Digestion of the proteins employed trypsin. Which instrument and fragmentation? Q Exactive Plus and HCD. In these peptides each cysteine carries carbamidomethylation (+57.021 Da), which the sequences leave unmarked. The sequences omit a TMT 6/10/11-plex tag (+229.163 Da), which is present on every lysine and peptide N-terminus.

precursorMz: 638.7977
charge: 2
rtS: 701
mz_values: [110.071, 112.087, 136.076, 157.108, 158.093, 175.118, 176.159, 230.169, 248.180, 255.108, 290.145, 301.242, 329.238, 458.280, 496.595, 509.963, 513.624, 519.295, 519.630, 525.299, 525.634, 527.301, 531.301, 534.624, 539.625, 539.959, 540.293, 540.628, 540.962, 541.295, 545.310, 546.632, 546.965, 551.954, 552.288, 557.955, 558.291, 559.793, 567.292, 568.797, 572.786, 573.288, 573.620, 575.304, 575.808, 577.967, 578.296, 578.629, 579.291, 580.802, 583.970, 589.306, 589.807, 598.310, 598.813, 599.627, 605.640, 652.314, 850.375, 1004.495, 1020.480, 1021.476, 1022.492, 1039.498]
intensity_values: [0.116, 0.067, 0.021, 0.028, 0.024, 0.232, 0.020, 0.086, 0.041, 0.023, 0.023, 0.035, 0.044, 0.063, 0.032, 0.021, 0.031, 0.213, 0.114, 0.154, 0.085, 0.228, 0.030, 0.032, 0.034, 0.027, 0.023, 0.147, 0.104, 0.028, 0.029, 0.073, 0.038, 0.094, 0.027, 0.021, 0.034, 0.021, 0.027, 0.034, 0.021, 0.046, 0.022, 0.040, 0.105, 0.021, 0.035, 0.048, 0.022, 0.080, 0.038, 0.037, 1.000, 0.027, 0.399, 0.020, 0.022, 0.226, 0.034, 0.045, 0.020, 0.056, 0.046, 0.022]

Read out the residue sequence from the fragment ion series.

The precursor's neutral mass is 1275.581 Da, given m/z 638.7977 and charge 2+.

The y series is read from the C-terminus and starts from water plus a proton (19.018):
y1 175.118: +156.100 = R
y2 290.145: +115.027 = D
y(n) 652.314: +362.169 = a gap, not read here
Subtracting the last y ion from MH+: 624.27 = a gap, not read here

Take a proton (1.007) as the start and read the b series from the N-terminus:
b1 329.238: +328.231 = V with the terminal +229.16
b2 458.280: +129.042 = E

b 458.280 plus y 652.314 differs from the neutral mass plus two protons by 167.00 = S(+79.97)

The steps fix VES[+79.9663]<362.169>DR, where a mass stands for residues that they leave open.

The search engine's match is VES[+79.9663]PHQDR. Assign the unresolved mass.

- PHQ: calculated 362.170, observed 362.169
Peptide mass: 1275.581 Da (calculated).

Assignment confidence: near certain
Matched peaks:
175.118 y1
290.145 y2
652.314 y5
329.238 b1
458.280 b2
157.108 y1-H2O
158.093 y1-NH3
850.375 y7-H3PO4
527.301 b3-H3PO4
1004.495 b7-H3PO4
301.242 a1
589.807 precursor-H3PO4^2+
110.071 Imm-H
112.087 Imm-R-NH3
230.169 whole tag